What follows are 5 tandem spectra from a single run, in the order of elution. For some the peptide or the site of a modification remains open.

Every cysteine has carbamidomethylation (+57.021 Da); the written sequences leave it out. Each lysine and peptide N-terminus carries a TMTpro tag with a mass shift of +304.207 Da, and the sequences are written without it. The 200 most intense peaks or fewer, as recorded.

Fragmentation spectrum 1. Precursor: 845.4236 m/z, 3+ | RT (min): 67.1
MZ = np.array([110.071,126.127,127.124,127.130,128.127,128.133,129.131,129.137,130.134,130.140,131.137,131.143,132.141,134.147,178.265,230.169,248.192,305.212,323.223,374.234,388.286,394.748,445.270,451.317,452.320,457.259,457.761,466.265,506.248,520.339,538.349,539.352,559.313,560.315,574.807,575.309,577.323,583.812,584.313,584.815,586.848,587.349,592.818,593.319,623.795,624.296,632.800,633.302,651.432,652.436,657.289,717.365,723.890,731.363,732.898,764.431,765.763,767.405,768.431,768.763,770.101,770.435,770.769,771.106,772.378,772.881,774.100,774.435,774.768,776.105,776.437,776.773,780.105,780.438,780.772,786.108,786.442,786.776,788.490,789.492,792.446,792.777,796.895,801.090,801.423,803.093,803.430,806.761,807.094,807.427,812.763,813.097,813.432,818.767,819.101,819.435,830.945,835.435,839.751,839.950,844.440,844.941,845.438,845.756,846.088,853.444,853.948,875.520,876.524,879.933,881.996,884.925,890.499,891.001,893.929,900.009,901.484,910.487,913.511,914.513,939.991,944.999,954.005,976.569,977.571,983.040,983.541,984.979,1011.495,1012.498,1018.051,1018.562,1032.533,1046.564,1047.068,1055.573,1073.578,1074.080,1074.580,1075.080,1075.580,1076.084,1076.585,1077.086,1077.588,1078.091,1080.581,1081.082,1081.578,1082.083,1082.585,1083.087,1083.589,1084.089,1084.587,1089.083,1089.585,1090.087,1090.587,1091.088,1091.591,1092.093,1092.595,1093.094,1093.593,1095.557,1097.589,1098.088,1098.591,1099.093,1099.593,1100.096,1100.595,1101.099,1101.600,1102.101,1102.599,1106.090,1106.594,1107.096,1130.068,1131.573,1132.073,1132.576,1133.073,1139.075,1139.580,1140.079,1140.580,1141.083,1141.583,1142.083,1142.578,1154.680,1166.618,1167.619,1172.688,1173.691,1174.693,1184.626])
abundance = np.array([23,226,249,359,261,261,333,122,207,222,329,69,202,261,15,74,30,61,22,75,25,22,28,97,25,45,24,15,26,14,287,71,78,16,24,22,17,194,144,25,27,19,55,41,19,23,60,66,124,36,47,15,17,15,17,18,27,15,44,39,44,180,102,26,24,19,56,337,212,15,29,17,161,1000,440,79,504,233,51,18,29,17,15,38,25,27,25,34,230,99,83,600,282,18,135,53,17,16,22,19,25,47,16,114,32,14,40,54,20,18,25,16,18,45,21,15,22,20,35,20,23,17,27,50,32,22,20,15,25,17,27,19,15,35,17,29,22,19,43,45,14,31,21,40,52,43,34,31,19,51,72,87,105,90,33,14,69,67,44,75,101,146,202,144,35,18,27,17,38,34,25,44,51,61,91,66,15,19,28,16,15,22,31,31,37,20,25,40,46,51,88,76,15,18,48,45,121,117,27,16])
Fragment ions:
110.071,Imm-H
126.127,reporter ion
127.124,reporter ion
127.130,reporter ion
128.127,reporter ion
128.133,reporter ion
129.131,reporter ion
129.137,reporter ion
130.134,reporter ion
130.140,reporter ion
131.137,reporter ion
131.143,reporter ion
132.141,reporter ion
134.147,reporter ion
305.212,tag ion
394.748,y4 2+
445.270,b2-H3PO4
451.317,y1
452.320,y1 isotope
457.259,b6-H3PO4 2+
457.761,b6-H3PO4 2+ isotope
506.248,b6 2+
520.339,y2-H2O
538.349,y2
539.352,y2 isotope
559.313,b3-H3PO4
560.315,b3-H3PO4 isotope
586.848,y8 2+
587.349,y8 2+ isotope
632.800,b9-H3PO4 2+
633.302,b9-H3PO4 2+ isotope
651.432,y3
652.436,y3 isotope
657.289,b3
788.490,y4
789.492,y4 isotope
812.763,prec-H3PO4 3+
839.751,prec-NH3 3+
875.520,y5
876.524,y5 isotope
890.499,y14-H3PO4 2+
913.511,b6-H3PO4
914.513,b6-H3PO4 isotope
976.569,y6
977.571,y6 isotope
983.040,y16-H3PO4 2+
983.541,y16-H3PO4 2+ isotope
1011.495,b6
1012.498,b6 isotope
1097.589,b8-H3PO4
1154.680,y8-H2O
1172.688,y8
1173.691,y8 isotope
1174.693,y8 2nd isotope
Candidates:
* S[Phospho]ANPTRPSS[Phospho]PVTSHISK [95%]
Modified residues: phosphorylation on S1 and phosphorylation on S9

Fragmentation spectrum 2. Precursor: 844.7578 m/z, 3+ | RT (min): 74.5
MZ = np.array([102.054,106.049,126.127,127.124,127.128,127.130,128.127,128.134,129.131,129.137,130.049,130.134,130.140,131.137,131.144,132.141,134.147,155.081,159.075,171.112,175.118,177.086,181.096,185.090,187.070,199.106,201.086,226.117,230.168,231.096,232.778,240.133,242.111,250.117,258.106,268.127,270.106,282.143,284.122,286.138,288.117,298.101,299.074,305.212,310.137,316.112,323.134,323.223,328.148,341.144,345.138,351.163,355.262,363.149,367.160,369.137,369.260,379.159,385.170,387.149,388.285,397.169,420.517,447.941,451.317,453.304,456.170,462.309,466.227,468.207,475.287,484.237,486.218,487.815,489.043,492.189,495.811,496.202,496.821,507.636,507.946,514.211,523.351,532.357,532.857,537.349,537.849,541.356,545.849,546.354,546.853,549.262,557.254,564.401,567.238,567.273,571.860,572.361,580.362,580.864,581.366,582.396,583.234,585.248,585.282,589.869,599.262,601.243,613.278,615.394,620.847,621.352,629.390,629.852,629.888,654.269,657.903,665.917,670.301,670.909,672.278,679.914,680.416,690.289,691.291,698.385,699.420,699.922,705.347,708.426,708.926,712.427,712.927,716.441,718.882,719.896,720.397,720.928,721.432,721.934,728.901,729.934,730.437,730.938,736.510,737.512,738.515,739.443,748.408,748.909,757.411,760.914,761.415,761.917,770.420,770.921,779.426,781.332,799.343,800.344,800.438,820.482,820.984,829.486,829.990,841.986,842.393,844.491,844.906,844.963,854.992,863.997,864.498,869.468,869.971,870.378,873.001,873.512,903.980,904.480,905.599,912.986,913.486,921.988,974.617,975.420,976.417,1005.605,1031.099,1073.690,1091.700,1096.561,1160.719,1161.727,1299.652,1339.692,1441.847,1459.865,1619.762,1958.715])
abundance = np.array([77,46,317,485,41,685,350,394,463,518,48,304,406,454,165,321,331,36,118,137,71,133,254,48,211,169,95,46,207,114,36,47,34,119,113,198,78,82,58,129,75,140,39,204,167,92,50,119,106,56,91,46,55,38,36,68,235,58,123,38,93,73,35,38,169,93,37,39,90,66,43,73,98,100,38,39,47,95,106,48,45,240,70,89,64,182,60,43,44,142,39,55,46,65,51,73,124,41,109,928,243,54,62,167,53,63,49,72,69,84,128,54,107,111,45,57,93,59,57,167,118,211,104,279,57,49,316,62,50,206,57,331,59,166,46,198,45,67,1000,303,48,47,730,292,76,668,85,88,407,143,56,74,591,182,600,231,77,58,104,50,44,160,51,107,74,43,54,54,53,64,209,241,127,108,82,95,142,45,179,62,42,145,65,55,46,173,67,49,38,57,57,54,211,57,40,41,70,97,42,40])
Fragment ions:
102.054,Imm-E
106.049,y1
126.127,reporter ion
127.124,reporter ion
127.128,reporter ion
127.130,reporter ion
128.127,reporter ion
128.134,reporter ion
129.131,reporter ion
129.137,reporter ion
130.134,reporter ion
130.140,reporter ion
131.137,reporter ion
131.144,reporter ion
132.141,reporter ion
134.147,reporter ion
159.075,y2-H2O
177.086,y2
258.106,int. GEA
268.127,int. PTS-H2O
286.138,int. PTS
288.117,y3-H2O
298.101,int. EGE-H2O
305.212,tag ion
310.137,int. PTE-H2O
316.112,int. EGE
328.148,int. PTE
345.138,y4-H2O
363.149,y4
369.260,b1 2+
385.170,int. PTEG
387.149,int. EGEA
453.304,b3 2+
484.237,int. PTSPT
487.815,b4-H2O 2+
492.189,y5
496.821,b4 2+
514.211,int. PTEGE
537.349,b5-H2O 2+
537.849,b5-H2O 2+ isotope
546.354,b5 2+
546.853,b5 2+ isotope
580.864,b6-H3PO4 2+
581.366,b6-H3PO4 2+ isotope
585.248,int. PTEGEA
585.282,int. PTTPTS
613.278,int. PTSPTE
620.847,b6-H2O 2+
621.352,b6-H2O 2+ isotope
629.390,b7-H3PO4 2+
629.852,b6 2+
629.888,b7-H3PO4 2+ isotope
672.278,y7-H2O
679.914,b8-H3PO4 2+
680.416,b8-H3PO4 2+ isotope
690.289,y7
691.291,y7 isotope
719.896,b8-H2O 2+
720.397,b8-H2O 2+ isotope
728.901,b8 2+
730.437,b9-H3PO4 2+
730.938,b9-H3PO4 2+ isotope
737.512,b1
738.515,b1 isotope
770.420,b9-H2O 2+
770.921,b9-H2O 2+ isotope
779.426,b9 2+
829.486,b11-H3PO4 2+
829.990,b11-H3PO4 2+ isotope
869.468,b11-H2O 2+
869.971,b11-H2O 2+ isotope
873.001,b12-H3PO4 2+
905.599,b3
912.986,b12-H2O 2+
913.486,b12-H2O 2+ isotope
921.988,b12 2+
974.617,b4-H2O
975.420,y10
976.417,y10 isotope
1073.690,b5-H2O
1091.700,b5
1160.719,b6-H3PO4
1161.727,b6-H3PO4 isotope
1459.865,b9-H3PO4
Candidates:
* KPASVS[Phospho]PTTPTSPTEGEAS [95%]
Modified residues: phosphorylation on S6

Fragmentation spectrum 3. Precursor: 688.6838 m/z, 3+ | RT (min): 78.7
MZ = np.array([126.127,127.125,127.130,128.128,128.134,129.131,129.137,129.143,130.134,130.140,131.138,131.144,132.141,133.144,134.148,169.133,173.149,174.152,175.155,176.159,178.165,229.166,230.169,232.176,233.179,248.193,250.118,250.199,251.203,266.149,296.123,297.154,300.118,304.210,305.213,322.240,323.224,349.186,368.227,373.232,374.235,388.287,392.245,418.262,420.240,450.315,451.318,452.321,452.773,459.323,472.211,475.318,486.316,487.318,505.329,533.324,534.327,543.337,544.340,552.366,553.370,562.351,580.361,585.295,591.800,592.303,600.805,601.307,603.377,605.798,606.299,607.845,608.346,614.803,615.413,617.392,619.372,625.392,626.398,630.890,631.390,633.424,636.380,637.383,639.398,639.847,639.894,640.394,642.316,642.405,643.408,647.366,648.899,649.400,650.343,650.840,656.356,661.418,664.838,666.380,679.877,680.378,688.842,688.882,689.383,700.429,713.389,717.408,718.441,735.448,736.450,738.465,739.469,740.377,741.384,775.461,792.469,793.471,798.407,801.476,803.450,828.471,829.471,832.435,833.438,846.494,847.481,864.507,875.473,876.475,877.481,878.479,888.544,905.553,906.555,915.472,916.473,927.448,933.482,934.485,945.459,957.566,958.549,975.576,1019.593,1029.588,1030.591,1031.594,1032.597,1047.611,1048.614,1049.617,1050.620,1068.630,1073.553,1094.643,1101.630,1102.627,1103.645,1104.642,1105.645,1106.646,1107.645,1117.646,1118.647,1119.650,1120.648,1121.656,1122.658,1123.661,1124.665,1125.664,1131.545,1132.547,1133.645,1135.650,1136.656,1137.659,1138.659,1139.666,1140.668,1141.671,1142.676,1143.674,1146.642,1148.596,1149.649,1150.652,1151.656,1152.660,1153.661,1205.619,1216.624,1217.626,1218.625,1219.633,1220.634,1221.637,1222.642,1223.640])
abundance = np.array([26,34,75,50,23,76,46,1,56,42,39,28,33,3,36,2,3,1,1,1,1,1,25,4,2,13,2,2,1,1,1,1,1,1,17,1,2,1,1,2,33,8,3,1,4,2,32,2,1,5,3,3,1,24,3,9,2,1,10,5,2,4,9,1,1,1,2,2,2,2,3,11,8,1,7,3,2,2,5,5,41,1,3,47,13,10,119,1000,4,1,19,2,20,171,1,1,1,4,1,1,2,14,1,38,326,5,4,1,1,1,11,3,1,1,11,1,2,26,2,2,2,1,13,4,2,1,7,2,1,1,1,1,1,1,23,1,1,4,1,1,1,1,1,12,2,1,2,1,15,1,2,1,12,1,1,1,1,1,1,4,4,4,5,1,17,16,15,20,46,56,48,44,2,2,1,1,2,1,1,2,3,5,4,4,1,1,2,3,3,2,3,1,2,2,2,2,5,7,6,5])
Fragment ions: -
Candidates: no peptide assigned

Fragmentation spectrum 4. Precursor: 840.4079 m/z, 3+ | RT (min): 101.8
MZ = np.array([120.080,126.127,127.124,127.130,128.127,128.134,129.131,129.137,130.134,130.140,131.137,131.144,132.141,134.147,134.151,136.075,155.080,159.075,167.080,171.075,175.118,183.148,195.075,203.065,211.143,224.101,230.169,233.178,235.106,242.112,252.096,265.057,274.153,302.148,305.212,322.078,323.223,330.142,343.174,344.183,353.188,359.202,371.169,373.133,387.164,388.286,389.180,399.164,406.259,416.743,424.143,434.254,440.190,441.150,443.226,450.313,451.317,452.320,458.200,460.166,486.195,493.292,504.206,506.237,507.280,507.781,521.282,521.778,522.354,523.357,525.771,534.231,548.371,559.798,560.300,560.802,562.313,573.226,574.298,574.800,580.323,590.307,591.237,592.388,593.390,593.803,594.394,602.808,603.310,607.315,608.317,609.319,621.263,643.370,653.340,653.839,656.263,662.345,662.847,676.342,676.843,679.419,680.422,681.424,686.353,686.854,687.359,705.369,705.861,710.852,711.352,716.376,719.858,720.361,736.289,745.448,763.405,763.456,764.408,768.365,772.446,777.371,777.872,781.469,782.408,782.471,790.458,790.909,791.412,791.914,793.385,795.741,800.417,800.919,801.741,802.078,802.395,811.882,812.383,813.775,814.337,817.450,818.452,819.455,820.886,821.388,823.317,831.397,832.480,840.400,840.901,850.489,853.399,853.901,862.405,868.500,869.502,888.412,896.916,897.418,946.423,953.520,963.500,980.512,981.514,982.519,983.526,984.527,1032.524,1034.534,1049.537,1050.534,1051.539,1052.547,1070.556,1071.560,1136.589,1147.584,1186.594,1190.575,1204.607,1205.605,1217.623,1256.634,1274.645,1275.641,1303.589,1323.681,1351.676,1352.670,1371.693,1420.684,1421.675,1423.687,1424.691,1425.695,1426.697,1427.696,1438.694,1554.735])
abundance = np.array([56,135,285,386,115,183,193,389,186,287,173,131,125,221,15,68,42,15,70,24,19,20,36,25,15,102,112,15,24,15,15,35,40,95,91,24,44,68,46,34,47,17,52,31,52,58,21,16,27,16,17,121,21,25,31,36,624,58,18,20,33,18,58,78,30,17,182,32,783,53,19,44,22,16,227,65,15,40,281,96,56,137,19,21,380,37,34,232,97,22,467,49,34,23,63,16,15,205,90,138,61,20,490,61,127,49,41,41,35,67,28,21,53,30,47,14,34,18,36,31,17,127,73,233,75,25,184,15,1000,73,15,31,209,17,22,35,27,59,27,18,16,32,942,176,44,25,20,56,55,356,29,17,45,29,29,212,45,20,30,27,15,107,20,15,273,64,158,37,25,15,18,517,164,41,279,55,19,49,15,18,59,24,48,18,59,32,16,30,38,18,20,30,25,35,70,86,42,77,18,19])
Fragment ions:
120.080,Imm-F
126.127,reporter ion
127.124,reporter ion
127.130,reporter ion
128.127,reporter ion
128.134,reporter ion
129.131,reporter ion
129.137,reporter ion
130.134,reporter ion
130.140,reporter ion
131.137,reporter ion
131.144,reporter ion
132.141,reporter ion
134.147,reporter ion
134.151,reporter ion
136.075,Imm-Y
155.080,int. PG
159.075,int. SA
183.148,int. PL-CO
203.065,int. SD
211.143,int. PL
235.106,int. FS
265.057,int. S[Phospho]P
302.148,int. PGF
305.212,tag ion
322.078,int. S[Phospho]PG
389.180,int. PGFS
406.259,a1
434.254,b1
451.317,y1
452.320,y1 isotope
493.292,a2
504.206,int. PGFSD
521.282,b2
522.354,y2
523.357,y2 isotope
580.323,a3
590.307,b3-H2O
591.237,int. PGFSDS
593.390,y3
594.394,y3 isotope
608.317,b3
609.319,b3 isotope
680.422,y4
681.424,y4 isotope
686.353,y11 2+
686.854,y11 2+ isotope
687.359,y11 2+ 2nd isotope
705.369,b4
763.456,y5-H2O
781.469,y5
782.471,y5 isotope
790.458,a5
802.395,y13-H3PO4 2+
818.452,b5
819.455,b5 isotope
850.489,y6-H2O
868.500,y6
869.502,y6 isotope
953.520,a6
963.500,b6-H2O
981.514,b6
982.519,b6 isotope
983.526,y7
984.527,y7 isotope
1050.534,b7-H3PO4
1051.539,b7-H3PO4 isotope
1052.547,b7-H3PO4 2nd isotope
1070.556,y8
1071.560,y8 isotope
1147.584,b8-H3PO4
1204.607,b9-H3PO4
1205.605,b9-H3PO4 isotope
1217.623,y9
1256.634,y10-H2O
1274.645,y10
1275.641,y10 isotope
1351.676,b10-H3PO4
1352.670,b10-H3PO4 isotope
1371.693,y11
Candidates:
* ESSPLYS[Phospho]PGFSDSTSAAK [99%]
Modified residues: phosphorylation on S7

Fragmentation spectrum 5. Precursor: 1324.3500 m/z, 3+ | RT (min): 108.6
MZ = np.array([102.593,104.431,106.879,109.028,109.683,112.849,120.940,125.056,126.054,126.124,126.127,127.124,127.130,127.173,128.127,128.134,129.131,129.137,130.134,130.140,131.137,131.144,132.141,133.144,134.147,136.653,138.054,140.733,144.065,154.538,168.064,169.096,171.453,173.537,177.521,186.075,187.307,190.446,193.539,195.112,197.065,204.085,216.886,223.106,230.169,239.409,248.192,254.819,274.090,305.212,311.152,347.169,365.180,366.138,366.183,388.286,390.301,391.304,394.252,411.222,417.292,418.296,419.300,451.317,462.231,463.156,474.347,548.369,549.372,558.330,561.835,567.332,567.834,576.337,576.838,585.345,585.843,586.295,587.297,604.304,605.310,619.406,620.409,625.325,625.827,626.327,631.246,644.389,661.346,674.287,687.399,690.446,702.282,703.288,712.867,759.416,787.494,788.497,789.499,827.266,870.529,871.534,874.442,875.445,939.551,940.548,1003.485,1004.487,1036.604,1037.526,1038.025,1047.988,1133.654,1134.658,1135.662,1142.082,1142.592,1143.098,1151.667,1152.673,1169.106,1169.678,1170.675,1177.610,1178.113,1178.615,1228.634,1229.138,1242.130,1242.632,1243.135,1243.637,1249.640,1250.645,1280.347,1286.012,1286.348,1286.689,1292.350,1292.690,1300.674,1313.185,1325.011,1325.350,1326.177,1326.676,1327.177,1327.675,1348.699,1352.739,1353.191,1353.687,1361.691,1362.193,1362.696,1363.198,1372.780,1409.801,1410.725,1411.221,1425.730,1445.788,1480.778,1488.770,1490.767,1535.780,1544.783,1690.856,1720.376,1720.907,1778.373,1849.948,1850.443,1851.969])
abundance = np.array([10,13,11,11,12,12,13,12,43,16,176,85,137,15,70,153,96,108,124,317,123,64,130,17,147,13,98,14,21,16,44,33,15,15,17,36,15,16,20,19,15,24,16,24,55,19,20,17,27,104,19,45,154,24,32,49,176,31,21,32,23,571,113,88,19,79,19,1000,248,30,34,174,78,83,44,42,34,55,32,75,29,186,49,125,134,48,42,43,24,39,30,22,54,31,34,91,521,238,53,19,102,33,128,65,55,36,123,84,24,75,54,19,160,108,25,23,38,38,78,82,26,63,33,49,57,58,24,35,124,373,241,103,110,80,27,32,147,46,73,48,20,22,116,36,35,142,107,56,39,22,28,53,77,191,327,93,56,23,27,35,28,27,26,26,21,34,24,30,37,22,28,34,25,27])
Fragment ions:
126.124,reporter ion
126.127,reporter ion
127.124,reporter ion
127.130,reporter ion
128.127,reporter ion
128.134,reporter ion
129.131,reporter ion
129.137,reporter ion
130.134,reporter ion
130.140,reporter ion
131.137,reporter ion
131.144,reporter ion
132.141,reporter ion
133.144,reporter ion
134.147,reporter ion
169.096,int. PA
195.112,int. PP
305.212,tag ion
390.301,a1
391.304,a1 isotope
394.252,y5 2+
411.222,int. PLAE
418.296,b1
419.300,b1 isotope
451.317,y1
463.156,int. PPST[Phospho]
548.369,y2
549.372,y2 isotope
576.337,y9-H3PO4 2+
576.838,y9-H3PO4 2+ isotope
619.406,y3
620.409,y3 isotope
625.325,y9 2+
625.827,y9 2+ isotope
626.327,y9 2+ 2nd isotope
631.246,int. PPST[Phospho]PA
644.389,b3
690.446,y4
712.867,b10 2+
759.416,b4
787.494,y5
788.497,y5 isotope
789.499,y5 2nd isotope
870.529,y6-H3PO4
871.534,y6-H3PO4 isotope
874.442,b5
875.445,b5 isotope
1003.485,b6
1004.487,b6 isotope
1037.526,y7-H2O
1151.667,y9-H3PO4
1152.673,y9-H3PO4 isotope
1169.106,b21-NH3 2+
1177.610,b21 2+
1178.113,b21 2+ isotope
1178.615,b21 2+ 2nd isotope
1242.130,b22 2+
1249.640,y9
1250.645,y9 isotope
1326.177,b24 2+
1353.191,b25-NH3 2+
1353.687,b25-NH3 2+ isotope
1361.691,b25 2+
1362.193,b25 2+ isotope
1362.696,b25 2+ 2nd isotope
1363.198,b25 2+ 3rd isotope
1488.770,y12
Candidates:
* LPEDDEPPARPPAPAGASPLAEPAAPPST[Phospho]PAAPK [90%]
* LPEDDEPPARPPAPAGASPLAEPAAPPS[Phospho]TPAAPK [10%]
Modified residues: phosphorylation on T29

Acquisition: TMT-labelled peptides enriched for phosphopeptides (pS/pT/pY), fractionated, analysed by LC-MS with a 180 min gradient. Conditions of this sample: fraction: 6. Cleavage enzyme: trypsin. Precursors were fragmented using HCD.